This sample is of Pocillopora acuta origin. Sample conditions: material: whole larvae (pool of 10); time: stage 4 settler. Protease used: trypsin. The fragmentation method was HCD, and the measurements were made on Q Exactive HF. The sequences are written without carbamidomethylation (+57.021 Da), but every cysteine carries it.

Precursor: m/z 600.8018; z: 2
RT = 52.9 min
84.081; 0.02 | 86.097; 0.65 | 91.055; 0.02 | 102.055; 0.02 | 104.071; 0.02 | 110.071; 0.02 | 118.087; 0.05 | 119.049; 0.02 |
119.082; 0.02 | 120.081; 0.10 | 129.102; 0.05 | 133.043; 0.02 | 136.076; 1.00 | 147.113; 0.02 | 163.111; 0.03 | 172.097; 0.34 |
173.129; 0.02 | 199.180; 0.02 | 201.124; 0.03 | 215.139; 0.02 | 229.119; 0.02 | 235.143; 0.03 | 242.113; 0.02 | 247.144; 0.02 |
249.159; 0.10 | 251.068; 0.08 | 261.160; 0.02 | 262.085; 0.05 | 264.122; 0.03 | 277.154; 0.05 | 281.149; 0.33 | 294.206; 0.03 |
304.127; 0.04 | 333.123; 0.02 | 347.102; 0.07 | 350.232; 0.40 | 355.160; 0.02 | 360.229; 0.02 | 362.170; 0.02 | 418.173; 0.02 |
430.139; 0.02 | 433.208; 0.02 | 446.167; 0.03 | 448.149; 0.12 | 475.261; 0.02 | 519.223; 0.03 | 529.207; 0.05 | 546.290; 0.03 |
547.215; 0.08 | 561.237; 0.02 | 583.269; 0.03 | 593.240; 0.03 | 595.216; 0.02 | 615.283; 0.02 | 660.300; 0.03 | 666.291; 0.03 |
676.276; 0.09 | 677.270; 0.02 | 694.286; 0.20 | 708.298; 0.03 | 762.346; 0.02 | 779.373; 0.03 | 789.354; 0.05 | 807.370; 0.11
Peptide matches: {"TCADVFILYV": "high"}
Molecular formula: C56H85N11O16S
Calculated mass: 1199.5896 Da
Precursor error: -0.5 ppm
Explained intensity: 67%
Cleavages seen: 8 of 9
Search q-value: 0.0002
Neutral mass: 1199.589 Da
Fragment matches: [(136.076, "Imm-Y"), (86.097, "Imm-L/I"), (281.149, "y(2)"), (694.286, "b(6)"), (448.149, "b(4)"), (807.370, "b(7)"), (120.081, "Imm-F"), (249.159, "internal LY-CO"), (676.276, "b(6)-H2O"), (547.215, "b(5)"), (347.102, "internal CAD"), (118.087, "y(1)"), (277.154, "internal LY"), (789.354, "b(7)-H2O"), (529.207, "b(5)-H2O"), (262.085, "b(2)"), (446.167, "internal CADV"), (666.291, "a(6)"), (779.373, "a(7)"), (519.223, "a(5)"), (430.139, "b(4)-H2O"), (333.123, "b(3)"), (362.170, "internal DVF"), (261.160, "internal FI"), (433.208, "internal ADVF"), (247.144, "internal VF"), (360.229, "internal VFI"), (133.043, "Imm-C(cam)")]